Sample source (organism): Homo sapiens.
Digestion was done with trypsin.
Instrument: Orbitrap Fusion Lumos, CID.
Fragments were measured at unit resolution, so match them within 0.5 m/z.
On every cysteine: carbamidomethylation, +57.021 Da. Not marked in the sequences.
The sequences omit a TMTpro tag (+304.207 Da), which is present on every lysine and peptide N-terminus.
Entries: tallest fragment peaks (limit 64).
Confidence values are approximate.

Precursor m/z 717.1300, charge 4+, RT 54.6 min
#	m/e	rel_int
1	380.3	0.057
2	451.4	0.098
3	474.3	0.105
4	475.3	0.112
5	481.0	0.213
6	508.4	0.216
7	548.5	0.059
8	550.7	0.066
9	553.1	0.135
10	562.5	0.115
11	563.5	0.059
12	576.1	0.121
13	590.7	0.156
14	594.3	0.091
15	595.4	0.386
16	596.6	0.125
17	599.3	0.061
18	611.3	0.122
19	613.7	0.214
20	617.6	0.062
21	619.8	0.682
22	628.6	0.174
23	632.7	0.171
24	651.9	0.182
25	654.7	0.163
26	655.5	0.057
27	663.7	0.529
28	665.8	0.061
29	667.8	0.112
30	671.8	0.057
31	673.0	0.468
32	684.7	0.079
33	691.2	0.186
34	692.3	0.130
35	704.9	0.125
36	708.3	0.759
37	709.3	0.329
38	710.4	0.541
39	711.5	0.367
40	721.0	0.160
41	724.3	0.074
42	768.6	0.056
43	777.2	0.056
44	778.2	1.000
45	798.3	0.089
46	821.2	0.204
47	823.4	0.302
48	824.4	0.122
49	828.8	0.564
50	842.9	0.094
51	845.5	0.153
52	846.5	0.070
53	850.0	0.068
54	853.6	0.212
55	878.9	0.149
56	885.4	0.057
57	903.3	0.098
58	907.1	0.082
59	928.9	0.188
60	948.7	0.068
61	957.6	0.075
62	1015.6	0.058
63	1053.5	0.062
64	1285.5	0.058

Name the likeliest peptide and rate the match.
KGEGYSNPNEGATVEIHLEGR, probability 0.99

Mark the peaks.
710.4  y20 3+
673.0  b7 2+
853.6  y7 or y16-NH3 2+
878.9  b19 3+
611.3  y5
474.3  y4
842.9  b10 2+
594.3  y5-NH3
798.3  b17 3+
907.1  b12 2+
957.6  b13 2+
724.3  y6
948.7  b13-H2O 2+
1053.5  y9

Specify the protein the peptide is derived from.
Peptidyl-prolyl cis-trans isomerase FKBP5 (FKBP5, Q13451), residues 155 to 175.